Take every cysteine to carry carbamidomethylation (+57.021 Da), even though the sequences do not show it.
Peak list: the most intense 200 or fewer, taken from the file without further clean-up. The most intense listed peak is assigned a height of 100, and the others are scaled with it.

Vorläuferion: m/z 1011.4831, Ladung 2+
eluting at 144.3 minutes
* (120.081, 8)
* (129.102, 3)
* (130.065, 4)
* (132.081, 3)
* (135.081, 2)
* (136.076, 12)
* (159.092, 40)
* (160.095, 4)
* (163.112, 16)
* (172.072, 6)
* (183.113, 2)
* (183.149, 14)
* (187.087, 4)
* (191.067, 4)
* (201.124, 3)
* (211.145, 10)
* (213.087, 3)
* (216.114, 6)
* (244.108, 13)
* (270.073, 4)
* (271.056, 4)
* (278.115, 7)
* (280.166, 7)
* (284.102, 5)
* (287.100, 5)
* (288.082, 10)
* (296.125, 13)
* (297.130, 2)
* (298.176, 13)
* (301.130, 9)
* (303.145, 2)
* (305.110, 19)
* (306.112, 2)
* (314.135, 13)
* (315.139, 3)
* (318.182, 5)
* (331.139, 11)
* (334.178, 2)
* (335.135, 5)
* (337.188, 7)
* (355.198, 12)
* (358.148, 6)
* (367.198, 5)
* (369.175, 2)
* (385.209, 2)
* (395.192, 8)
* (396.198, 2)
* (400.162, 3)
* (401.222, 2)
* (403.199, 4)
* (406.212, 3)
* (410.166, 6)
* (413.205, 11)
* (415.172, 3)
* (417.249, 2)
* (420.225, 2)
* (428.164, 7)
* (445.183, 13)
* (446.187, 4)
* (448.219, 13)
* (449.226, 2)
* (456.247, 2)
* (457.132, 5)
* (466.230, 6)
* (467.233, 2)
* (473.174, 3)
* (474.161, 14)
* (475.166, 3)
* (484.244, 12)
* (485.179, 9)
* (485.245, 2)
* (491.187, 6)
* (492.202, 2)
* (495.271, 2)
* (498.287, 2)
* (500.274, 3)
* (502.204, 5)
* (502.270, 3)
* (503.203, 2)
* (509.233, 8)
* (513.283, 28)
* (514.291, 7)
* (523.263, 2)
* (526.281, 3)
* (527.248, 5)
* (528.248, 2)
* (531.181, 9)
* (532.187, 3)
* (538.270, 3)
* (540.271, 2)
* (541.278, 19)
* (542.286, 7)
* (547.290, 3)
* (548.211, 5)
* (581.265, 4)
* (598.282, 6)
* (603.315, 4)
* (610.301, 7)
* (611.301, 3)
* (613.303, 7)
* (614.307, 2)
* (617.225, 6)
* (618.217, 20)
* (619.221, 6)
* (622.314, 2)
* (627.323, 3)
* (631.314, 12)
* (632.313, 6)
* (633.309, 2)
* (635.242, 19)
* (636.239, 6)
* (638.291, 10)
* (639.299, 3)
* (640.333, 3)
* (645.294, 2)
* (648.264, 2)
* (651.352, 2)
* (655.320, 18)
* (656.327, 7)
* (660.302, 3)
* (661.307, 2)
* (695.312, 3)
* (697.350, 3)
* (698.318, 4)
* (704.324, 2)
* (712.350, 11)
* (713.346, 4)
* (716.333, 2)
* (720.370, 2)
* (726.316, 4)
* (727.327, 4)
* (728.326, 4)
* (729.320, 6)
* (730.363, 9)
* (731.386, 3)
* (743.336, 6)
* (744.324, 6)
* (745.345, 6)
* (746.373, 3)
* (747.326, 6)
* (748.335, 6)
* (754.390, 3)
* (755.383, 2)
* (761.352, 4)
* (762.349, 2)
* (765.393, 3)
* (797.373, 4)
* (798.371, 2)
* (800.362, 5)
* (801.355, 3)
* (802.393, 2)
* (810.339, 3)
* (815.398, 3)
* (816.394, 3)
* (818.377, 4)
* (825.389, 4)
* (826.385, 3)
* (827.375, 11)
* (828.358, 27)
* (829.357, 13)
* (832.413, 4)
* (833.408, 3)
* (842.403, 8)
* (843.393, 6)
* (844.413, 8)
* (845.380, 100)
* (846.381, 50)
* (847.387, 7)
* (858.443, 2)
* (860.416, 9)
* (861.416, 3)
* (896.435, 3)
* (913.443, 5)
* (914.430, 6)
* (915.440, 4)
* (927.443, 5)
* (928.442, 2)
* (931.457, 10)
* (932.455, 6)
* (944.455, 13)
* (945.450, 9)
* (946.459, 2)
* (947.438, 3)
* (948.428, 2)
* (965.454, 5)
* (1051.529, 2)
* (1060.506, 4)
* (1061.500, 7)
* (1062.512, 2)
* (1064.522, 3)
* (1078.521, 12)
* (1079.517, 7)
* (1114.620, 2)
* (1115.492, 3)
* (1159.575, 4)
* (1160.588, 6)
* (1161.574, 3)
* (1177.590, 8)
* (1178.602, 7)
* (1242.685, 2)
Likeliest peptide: IGYNPDTVAFVPISGWNGD
How sure: very high
Other possibilities: none
Modifications: none | Formula: C93H132N22O29 | Calculated monoisotopic mass: 2020.9531 Da | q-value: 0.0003 | Termini: one end was not made by the enzyme | Residues whose order the peaks leave open: I1-Y3, P5-D6, P12-I13, G18-D19
Peak identities: imm(F) = 120.081; imm(Y) = 136.076; imm(W) = 159.092; imm(W) iso1 = 160.095; internal NG = 172.072; internal TV-H2O = 183.113; internal PI-CO = 183.149; y(2) = 191.067; internal TV = 201.124; internal PI = 211.145; internal PD = 213.087; internal GW-CO = 216.114; internal GW = 244.108; internal YN = 278.115; internal PIS-H2O = 280.166; y(3)-H2O = 287.100; y(3)-NH3 = 288.082; internal PDT-H2O = 296.125; internal PDT-H2O iso1 = 297.130; internal PIS = 298.176; internal WN = 301.130; y(3) = 305.110; y(3) iso1 = 306.112; internal PDT = 314.135; internal PDT iso1 = 315.139; internal VAF = 318.182; internal SGW = 331.139; b(3) = 334.178; internal GYN = 335.135; internal PISG = 355.198; internal PDTV = 413.205; internal GWNG = 415.172; internal VAFV = 417.249; a(4) = 420.225; internal SGWN = 445.183; internal SGWN iso1 = 446.187; b(4) = 448.219; b(4) iso1 = 449.226; y(4)-H2O = 473.174; y(4)-NH3 = 474.161; y(4)-NH3 iso1 = 475.166; internal PDTVA = 484.244; internal PDTVA iso1 = 485.245; y(4) = 491.187; y(5)-NH3 = 531.181; y(5)-NH3 iso1 = 532.187; internal PISGW = 541.278; internal PISGW iso1 = 542.286; y(5) = 548.211; y(6)-NH3 = 618.217; y(6)-NH3 iso1 = 619.221; internal PDTVAF = 631.314; internal PDTVAF iso1 = 632.313; y(6) = 635.242; internal PISGWN = 655.320; internal PISGWN iso1 = 656.327; b(6) = 660.302; b(6) iso1 = 661.307; b(7)-H2O = 743.336; b(7)-NH3 = 744.324; b(7) = 761.352; b(7) iso1 = 762.349; y(8)-H2O = 827.375; y(8)-NH3 = 828.358; y(8)-NH3 iso1 = 829.357; b(8)-H2O = 842.403; b(8)-NH3 = 843.393; y(8) = 845.380; y(8) iso1 = 846.381; y(8) iso2 = 847.387; b(8) = 860.416; b(8) iso1 = 861.416; b(9)-H2O = 913.443; b(9)-NH3 = 914.430; b(9)-NH3 iso1 = 915.440; b(9) = 931.457; b(9) iso1 = 932.455; y(9) = 944.455; y(9) iso1 = 945.450; y(9) iso2 = 946.459; b(10)-H2O = 1060.506; b(10)-NH3 = 1061.500; b(10)-NH3 iso1 = 1062.512; b(10) = 1078.521; b(10) iso1 = 1079.517; b(11)-H2O = 1159.575; b(11) = 1177.590; b(11) iso1 = 1178.602

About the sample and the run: The biological material was derived from Homo sapiens. Sample conditions: strain: HEK293T; material: cells; genotype: 3x-FLAG-viperin overexpression; treatment: anti-FLAG pull-down; extract: anti-FLAG immunoprecipitation. Digested with trypsin. Instrument = Orbitrap Fusion; fragmentation = HCD.